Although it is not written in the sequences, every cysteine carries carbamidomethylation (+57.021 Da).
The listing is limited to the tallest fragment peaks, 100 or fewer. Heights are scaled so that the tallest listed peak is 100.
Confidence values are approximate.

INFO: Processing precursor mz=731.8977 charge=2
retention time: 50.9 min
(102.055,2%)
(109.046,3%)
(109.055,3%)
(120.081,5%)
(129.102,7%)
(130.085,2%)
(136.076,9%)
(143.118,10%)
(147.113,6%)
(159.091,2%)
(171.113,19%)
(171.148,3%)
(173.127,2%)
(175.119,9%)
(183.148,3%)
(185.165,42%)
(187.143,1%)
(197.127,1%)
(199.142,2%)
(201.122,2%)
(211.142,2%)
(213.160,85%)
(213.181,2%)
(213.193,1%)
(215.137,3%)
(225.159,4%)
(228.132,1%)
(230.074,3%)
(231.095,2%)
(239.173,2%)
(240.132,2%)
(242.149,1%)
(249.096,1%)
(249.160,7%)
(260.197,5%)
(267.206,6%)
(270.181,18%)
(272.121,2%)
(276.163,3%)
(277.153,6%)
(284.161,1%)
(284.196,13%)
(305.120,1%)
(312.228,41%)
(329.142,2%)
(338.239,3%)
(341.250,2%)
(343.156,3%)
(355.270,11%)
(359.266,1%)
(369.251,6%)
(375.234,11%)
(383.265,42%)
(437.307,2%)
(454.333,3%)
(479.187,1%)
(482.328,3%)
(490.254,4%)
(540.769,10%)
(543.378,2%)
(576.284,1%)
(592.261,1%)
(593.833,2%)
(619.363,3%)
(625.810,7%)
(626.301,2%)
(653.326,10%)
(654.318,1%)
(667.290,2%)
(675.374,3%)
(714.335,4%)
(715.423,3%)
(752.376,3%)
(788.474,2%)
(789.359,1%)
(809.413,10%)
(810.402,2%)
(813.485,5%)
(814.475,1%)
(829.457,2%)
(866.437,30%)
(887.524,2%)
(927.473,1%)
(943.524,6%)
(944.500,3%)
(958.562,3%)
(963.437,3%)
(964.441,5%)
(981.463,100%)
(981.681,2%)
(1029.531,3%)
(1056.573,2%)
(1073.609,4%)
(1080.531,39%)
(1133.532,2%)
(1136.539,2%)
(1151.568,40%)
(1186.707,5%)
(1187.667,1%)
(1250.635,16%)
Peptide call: VLVAVN(deam)GGVYDVTR [near certain, 99%]
Modifications: deamidation on N6
Precursor mass error: -1.3 ppm
Share of listed intensity explained: 74%
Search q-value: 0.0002
Source protein: Cytochrome b5 heme-binding domain-containing protein (PSYICH_LOCUS7240, A0A9P0GAU6)
Position in protein: 88-101
Residues the ladder does not order: V1-L2, G8-V9, Y10-D11
Explained peaks:
m/z 981.463: y9
m/z 213.160: b2
m/z 185.165: a2
m/z 383.265: b4
m/z 312.228: b3
m/z 1151.568: y11
m/z 1080.531: y10
m/z 866.437: y8
m/z 171.113: int. VA
m/z 270.181: int. VAV
m/z 1250.635: y12
m/z 284.196: int. LVA
m/z 375.234: y3
m/z 355.270: a4
m/z 809.413: y7
m/z 143.118: int. VA-CO
m/z 653.326: y5
m/z 540.769: y10^2
m/z 136.076: immonium Y
m/z 175.119: y1
m/z 964.441: y9-NH3
m/z 276.163: y2
m/z 482.328: b5
m/z 173.127: int. VT-CO
m/z 272.121: int. VN(deam)G
m/z 201.122: int. VT
m/z 576.284: y11^2

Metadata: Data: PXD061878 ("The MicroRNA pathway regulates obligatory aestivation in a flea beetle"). The sample analysed here came from Psylliodes chrysocephalus. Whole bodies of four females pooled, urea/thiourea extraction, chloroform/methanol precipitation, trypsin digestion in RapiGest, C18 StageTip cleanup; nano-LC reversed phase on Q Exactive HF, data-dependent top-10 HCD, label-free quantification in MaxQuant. The proteins had been digested by trypsin. Peptides were fragmented with HCD.